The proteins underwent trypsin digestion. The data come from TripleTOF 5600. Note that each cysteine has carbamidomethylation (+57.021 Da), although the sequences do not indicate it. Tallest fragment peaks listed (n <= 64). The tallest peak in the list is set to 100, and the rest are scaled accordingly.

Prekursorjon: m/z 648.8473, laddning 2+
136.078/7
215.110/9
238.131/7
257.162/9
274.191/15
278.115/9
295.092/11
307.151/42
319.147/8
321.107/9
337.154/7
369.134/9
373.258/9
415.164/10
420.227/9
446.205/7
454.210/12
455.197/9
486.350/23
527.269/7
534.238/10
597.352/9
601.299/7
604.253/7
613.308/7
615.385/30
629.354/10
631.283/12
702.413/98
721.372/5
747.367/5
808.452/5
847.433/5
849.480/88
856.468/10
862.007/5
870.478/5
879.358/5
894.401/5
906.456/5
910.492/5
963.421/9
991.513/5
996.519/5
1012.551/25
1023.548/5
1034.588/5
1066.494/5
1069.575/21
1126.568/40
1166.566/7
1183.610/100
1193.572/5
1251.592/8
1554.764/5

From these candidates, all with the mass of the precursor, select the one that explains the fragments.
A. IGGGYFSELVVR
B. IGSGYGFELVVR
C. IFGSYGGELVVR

A = IGGGYFSELVVR. b and y ions matched: 9 for A, 5 for B and 4 for C.

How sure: secure
Fragment matches: 274.191 -> y_2, 373.258 -> y_3, 615.385 -> y_5, 702.413 -> y_6, 849.480 -> y_7, 1012.551 -> y_8, 1069.575 -> y_9, 1126.568 -> y_10, 1183.610 -> y_11, 257.162 -> y_2-17, 1166.566 -> y_11-17, 278.115 -> int(GGY), 455.197 -> int(GYFS), 136.078 -> imm(Y)